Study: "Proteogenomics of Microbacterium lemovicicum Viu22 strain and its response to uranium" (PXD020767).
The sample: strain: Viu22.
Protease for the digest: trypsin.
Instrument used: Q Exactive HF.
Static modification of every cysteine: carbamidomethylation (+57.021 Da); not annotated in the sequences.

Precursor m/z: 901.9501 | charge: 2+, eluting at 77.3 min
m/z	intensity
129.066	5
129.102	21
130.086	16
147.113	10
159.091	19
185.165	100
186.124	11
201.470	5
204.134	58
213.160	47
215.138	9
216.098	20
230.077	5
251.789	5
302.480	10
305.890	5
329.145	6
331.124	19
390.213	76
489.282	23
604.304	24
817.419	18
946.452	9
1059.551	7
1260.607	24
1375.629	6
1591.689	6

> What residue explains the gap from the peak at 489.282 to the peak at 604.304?
Between the peaks lies a gap of 115.022, matching aspartate (D), for which the residue mass is 115.027.

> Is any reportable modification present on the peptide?
None.

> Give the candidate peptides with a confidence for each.
VITNDGGSIENVDVWGK
ID confidence: high, 99%

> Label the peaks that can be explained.
- y1-H2O, 129.102
- y1-NH3, 130.086
- y1, 147.113
- immonium W, 159.091
- a2, 185.165
- y2-H2O, 186.124
- y2, 204.134
- b2, 213.160
- IT internal, 215.138
- TN internal, 216.098
- ND internal, 230.077
- NVD internal, 329.145
- TND internal, 331.124
- y3, 390.213
- y4, 489.282
- y5, 604.304
- y7, 817.419
- y9, 1059.551

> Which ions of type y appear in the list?
y1, y2, y3, y4, y5, y7 and y9.

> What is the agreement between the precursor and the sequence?
The error is +0.6 ppm relative to the theoretical m/z of 901.9496.

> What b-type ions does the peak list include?
b2.

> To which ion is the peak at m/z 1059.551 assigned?
The signal at m/z 1059.551 corresponds to y9, namely the last 9 residues (IENVDVWGK), charge 1+.